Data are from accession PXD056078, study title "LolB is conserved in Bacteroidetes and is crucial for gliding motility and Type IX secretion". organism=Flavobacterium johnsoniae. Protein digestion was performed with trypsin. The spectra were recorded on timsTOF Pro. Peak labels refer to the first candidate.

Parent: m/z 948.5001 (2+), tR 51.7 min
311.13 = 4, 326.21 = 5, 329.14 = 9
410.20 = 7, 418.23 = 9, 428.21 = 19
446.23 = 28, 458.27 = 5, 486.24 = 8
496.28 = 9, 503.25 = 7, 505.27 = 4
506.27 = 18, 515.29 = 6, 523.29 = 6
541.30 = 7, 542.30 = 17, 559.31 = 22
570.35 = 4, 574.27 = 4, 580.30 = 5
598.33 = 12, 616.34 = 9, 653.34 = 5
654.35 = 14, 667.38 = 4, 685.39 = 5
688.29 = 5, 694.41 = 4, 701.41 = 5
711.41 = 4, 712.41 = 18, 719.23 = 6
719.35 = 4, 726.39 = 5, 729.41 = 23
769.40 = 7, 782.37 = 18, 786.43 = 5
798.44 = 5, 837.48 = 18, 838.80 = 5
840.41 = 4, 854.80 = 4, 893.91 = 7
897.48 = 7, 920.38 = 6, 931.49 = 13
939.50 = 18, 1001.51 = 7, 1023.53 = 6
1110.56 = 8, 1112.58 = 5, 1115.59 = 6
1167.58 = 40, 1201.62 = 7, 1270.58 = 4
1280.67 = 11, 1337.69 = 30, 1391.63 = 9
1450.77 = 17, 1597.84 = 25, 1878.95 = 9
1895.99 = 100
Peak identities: 506.27 = y4 | 653.34 = y5 +F | 782.37 = y6 +E | 1023.53 = y8 +QL | 1110.56 = y9 +S | 1167.58 = y10 +G | 1280.67 = y11 +L | 1337.69 = y12 +G | 1450.77 = y13 +I | 446.23 = b5 | 559.31 = b6 +I | 616.34 = b7 +G | 729.41 = b8 +L | 786.43 = b9 +G | 1001.51 = b11 +SQ | 329.14 = b4-H2O | 428.21 = b5-H2O | 541.30 = b6-H2O | 598.33 = b7-H2O | 711.41 = b8-H2O | 418.23 = a5 | 939.50 = precursor-H2O++ | 1895.99 = precursor
Peptide: GTSTVIGLGSQLEFSPFR (prob. 0.99)
Protein match: Glutamate dehydrogenase (SAMN05444388_109105, A0A1M5S2S7)
Residues: 118-135
Order not shown by the fragments: G1-V5, S15-R18